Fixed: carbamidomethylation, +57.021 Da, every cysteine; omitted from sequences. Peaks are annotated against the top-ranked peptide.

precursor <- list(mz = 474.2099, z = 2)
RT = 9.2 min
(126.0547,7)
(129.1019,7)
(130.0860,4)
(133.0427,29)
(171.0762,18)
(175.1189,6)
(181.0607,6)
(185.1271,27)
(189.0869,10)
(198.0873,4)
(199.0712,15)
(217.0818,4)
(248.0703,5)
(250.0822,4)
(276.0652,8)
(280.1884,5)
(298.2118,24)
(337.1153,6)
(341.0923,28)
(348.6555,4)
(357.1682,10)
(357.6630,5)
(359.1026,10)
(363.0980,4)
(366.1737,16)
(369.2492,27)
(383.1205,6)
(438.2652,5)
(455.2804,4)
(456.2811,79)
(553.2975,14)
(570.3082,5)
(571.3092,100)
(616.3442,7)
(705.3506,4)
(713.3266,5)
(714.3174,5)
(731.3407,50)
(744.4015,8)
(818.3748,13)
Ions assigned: 185.1271: y1, 298.2118: y2, 369.2492: y3, 456.2811: y4, 571.3092: y5, 731.3407: y6, 366.1737: y6^2, 818.3748: y7, 217.0818: b2, 553.2975: y5-H2O, 713.3266: y6-H2O, 714.3174: y6-NH3, 357.1682: y6-H2O^2, 357.6630: y6-NH3^2, 199.0712: b2-H2O, 359.1026: b3-H2O, 189.0869: a2, 248.0703: int SC, 276.0652: int CD, 363.0980: int SCD, 133.0427: immonium C(cam)
Shortlist: {"ESCDSALR[Label:13C(6)15N(4)]": "99%"}
Modified residues: a heavy SILAC label on R8; Molecular formula: C29[13C]6H60N8[15N]4O16S; Share of listed intensity explained: 77%; Cleavages seen: 7 of 7; Protein: F-actin-capping protein subunit alpha-1 (CAPZA1, P52907); Position in protein: 122-129; Observed mass: 946.405 Da; Residues the ladder does not order: none

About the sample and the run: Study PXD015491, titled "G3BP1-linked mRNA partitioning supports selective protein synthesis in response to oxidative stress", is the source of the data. Material from Homo sapiens was analysed. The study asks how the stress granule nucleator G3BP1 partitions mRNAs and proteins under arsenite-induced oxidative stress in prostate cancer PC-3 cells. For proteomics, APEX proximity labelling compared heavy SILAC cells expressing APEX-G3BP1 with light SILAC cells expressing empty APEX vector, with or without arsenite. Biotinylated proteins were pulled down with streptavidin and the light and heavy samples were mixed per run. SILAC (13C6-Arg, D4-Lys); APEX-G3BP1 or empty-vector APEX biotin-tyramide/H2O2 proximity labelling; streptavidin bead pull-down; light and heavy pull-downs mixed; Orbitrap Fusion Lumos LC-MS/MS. Sample details: strain: PC-3; material: cells; extract: streptavidin pull-down of APEX-biotinylated proteins; silac mix: light empty-vector APEX control and heavy APEX-G3BP1. Proteins were cut into peptides with trypsin. Spectra were recorded on Orbitrap Fusion Lumos using HCD fragmentation.